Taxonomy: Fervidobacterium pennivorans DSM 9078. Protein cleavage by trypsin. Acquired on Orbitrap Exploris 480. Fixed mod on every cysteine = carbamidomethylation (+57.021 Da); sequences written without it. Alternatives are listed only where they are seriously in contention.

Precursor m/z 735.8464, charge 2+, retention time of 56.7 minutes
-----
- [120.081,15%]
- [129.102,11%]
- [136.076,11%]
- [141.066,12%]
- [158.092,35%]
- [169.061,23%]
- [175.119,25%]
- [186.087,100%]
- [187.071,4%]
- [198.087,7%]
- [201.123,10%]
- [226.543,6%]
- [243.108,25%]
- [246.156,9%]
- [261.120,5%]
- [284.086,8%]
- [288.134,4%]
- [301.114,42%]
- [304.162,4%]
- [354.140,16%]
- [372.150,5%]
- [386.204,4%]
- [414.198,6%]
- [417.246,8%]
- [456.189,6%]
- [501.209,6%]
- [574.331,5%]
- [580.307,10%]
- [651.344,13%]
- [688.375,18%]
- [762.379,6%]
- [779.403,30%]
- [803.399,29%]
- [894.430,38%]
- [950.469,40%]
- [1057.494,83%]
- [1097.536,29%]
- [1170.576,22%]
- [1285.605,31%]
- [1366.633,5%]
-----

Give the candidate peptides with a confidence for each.
NADIYDQAYLER 99%

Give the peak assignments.
136.076 -> Imm-Y, 158.092 -> a2, 169.061 -> b2-NH3, 175.119 -> y1, 186.087 -> b2, 187.071 -> AD internal, 284.086 -> b3-NH3, 301.114 -> b3, 304.162 -> y2, 386.204 -> a4, 414.198 -> b4, 417.246 -> y3, 580.307 -> y4, 651.344 -> y5, 762.379 -> y6-NH3, 779.403 -> y6, 894.430 -> y7, 1057.494 -> y8, 1170.576 -> y9, 1285.605 -> y10

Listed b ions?
b2, b3 and b4.